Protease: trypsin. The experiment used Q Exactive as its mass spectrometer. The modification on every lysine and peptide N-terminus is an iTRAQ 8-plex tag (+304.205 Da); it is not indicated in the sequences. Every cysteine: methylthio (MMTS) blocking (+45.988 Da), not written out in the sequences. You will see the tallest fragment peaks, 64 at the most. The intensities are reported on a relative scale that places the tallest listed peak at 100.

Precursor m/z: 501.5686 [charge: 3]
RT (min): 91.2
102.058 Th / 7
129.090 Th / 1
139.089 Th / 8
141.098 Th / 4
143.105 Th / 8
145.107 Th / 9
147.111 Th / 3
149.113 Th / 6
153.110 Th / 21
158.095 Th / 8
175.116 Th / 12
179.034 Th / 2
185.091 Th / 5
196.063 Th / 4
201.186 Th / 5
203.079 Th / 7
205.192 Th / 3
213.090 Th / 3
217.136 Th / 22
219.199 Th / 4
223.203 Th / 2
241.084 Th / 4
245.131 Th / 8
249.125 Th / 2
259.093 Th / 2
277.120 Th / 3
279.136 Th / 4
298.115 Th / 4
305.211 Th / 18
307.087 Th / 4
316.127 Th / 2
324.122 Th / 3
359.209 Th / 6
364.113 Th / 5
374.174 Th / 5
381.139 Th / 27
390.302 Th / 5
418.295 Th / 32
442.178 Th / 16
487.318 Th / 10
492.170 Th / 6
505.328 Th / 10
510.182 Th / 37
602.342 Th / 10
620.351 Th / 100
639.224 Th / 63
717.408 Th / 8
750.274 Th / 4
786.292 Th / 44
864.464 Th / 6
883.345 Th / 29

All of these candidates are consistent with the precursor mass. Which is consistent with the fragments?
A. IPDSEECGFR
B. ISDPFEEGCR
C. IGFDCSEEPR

Which one? B, ISDPFEEGCR.

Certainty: 99%
Assigned peaks:
mz,ion
158.095,y1-17
175.116,y1
217.136,int(PF-28)
241.084,int(EE-18)
245.131,int(PF)
249.125,int(FE-28)
259.093,int(EE)
277.120,int(FE)
305.211,whole tag
307.087,y2-17
324.122,y2
364.113,y3-17
374.174,int(PFE)
381.139,y3
390.302,a1
418.295,b1
442.178,y7^2
487.318,b2-18
492.170,y4-18
505.328,b2
510.182,y4
602.342,b3-18
620.351,b3
639.224,y5
717.408,b4
786.292,y6
864.464,b5
883.345,y7